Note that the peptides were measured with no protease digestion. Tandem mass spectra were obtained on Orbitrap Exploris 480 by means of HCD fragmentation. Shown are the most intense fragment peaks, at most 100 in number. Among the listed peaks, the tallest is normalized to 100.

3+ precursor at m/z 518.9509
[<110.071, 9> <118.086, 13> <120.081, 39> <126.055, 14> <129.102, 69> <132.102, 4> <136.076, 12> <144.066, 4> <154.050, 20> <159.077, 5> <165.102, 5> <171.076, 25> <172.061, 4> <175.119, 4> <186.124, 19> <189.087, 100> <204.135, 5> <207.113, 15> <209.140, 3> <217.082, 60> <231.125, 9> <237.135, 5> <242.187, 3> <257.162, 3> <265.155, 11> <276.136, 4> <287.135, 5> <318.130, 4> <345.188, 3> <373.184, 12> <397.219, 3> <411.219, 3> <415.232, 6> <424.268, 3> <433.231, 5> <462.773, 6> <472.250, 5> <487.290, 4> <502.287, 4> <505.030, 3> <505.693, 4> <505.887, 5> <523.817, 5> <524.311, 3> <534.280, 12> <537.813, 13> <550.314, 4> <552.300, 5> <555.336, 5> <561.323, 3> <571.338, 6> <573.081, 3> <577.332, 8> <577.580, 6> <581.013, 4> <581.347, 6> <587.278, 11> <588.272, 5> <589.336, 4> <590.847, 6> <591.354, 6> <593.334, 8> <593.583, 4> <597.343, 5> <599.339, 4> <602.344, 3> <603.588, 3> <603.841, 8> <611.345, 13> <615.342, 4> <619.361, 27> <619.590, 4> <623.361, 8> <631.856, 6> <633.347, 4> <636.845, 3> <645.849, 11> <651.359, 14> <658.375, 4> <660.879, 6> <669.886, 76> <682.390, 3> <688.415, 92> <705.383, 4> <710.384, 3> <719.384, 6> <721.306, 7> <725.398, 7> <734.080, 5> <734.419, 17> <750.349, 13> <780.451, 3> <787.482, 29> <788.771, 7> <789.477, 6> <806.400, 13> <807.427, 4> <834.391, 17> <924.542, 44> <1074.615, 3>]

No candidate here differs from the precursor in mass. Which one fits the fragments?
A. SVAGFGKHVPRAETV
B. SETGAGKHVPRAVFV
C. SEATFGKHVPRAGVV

B; SETGAGKHVPRAVFV. How many b and y ions does each candidate match? 3 for A, 14 for B and 5 for C.

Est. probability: 99%
Annotation: imm H (110.071); y1 (118.086); imm F (120.081); TG internal (159.077); GK internal (186.124); a2 (189.087); HV-CO internal (209.140); b2 (217.082); HV internal (237.135); AGK internal (257.162); y2 (265.155); TGAG internal (287.135); b3 (318.130); VPRA internal (424.268); y8 2+ (462.773); y10 2+ (555.336); PRAVF internal (571.338); y11 2+ (590.847); y11 2+ M+1 (591.354); y12 2+ (619.361); b13-H2O 2+ (636.845); b13 2+ (645.849); y13-H2O 2+ (660.879); y13 2+ (669.886); y6 (688.415); b14-H2O 2+ (710.384); b14 2+ (719.384); y14-H2O 2+ (725.398); b8-H2O (750.349); y7 (787.482); y8 (924.542)